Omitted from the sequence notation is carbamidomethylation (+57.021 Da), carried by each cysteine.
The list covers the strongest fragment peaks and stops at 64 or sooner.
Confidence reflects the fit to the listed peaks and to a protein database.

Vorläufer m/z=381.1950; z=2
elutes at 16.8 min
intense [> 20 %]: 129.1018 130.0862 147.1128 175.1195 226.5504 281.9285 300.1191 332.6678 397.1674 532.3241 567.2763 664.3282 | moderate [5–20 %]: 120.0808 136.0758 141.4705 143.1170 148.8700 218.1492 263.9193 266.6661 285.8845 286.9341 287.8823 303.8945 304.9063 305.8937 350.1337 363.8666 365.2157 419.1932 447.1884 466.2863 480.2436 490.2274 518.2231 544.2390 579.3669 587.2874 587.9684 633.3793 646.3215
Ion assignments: 147.11 y1, 218.15 y2, 365.22 y3, 480.24 y4, 567.28 y5, 664.33 y6, 332.67 y6++, 397.17 b4, 544.24 b5, 129.10 y1-H2O, 130.09 y1-NH3, 646.32 y6-H2O, 300.12 internal-PSD, 350.13 internal-SDF, 447.19 internal-PSDF, 518.22 internal-PSDFA, 120.08 imm. F
Sequences that fit:
- PPSDFAK | 99%
Modifications: none
Molecular formula: C35H52N8O11
Theoretical neutral mass: 760.3756 Da
Precursor mass error: -0.1 ppm
Matched intensity: 57%
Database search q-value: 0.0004
Neutral mass: 760.375 Da

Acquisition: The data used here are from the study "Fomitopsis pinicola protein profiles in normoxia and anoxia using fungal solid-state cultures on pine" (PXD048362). Organism of origin: Fomitopsis pinicola. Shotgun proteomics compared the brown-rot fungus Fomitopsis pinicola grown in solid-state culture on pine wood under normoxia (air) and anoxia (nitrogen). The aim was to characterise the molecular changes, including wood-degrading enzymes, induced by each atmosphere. Peptides were produced with trypsin as the protease. Acquisition was done on Orbitrap Exploris 480.